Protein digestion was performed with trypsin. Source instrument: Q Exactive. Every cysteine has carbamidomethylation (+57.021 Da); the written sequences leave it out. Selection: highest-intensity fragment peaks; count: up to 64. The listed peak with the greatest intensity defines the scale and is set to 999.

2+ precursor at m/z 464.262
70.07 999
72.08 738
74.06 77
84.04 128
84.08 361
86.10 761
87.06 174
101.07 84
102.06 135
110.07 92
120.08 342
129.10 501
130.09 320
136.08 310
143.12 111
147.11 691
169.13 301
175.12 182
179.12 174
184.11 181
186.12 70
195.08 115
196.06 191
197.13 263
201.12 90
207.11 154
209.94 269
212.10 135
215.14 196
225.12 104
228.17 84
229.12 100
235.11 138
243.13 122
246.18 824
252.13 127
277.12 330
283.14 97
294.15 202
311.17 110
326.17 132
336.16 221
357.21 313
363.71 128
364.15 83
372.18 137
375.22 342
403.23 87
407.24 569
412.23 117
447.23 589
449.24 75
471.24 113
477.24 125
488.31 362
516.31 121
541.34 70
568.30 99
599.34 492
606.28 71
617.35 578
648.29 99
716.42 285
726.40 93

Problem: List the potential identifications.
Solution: NPVEIEVK (high)

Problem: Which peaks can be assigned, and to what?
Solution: imm(P) at 70.07, imm(V) at 72.08, imm(E-H2O) at 84.04, imm(K-NH3) at 84.08, imm(L/I) at 86.10, a1 at 87.06, imm(E) at 102.06, y1-H2O at 129.10, y1-NH3 at 130.09, y1 at 147.11, PV-CO internal at 169.13, a2 at 184.11, b2-NH3 at 195.08, PV internal at 197.13, VE-CO internal at 201.12, b2 at 212.10, EI-CO internal at 215.14, EI-H2O internal at 225.12, y2-H2O at 228.17, VE internal at 229.12, EI internal at 243.13, y2 at 246.18, b3-NH3 at 294.15, b3 at 311.17, PVE internal at 326.17, y3-H2O at 357.21, EIE internal at 372.18, y3 at 375.22, y7(2+) at 407.24, VEIE internal at 471.24, y4 at 488.31, PVEIE internal at 568.30, y5-H2O at 599.34, y5 at 617.35, y6 at 716.42

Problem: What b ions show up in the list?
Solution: b2 and b3.

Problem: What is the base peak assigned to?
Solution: It is imm(P) at m/z 70.07: the immonium ion of proline.